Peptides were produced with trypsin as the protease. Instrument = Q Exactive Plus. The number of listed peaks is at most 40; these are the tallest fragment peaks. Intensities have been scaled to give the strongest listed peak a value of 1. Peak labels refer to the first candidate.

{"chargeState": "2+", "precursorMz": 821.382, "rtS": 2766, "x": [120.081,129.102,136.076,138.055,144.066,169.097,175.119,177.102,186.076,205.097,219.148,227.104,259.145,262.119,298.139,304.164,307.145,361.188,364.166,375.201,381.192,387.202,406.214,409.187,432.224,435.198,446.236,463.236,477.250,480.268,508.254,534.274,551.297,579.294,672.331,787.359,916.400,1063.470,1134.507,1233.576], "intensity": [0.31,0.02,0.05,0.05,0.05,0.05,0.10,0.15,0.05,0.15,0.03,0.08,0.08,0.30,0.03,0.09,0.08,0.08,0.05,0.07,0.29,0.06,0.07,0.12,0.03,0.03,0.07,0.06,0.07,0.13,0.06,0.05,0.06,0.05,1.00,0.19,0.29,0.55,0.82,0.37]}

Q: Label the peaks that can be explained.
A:
120.081,imm F
175.119,y1
177.102,a2
205.097,b2
227.104,int. PE
262.119,b3
298.139,int. PEA
304.164,y2
375.201,y3
381.192,a4
409.187,b4
446.236,y4
508.254,b5
551.297,a6
579.294,b6
672.331,y6
787.359,y7
916.400,y8
1063.470,y9
1134.507,y10
1233.576,y11

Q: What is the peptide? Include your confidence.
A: GFGFVAFEDPEAAER
P(correct): 0.99

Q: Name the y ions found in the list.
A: y1, y2, y3, y4, y6, y7, y8, y9, y10 and y11.

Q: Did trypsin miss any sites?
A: There are none.

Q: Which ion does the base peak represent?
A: The annotation at m/z 672.331 is y6, which stands for the last 6 residues (PEAAER), charge 1+.

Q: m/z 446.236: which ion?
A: m/z 446.236 is y4: the last 4 residues (AAER), charge 1+.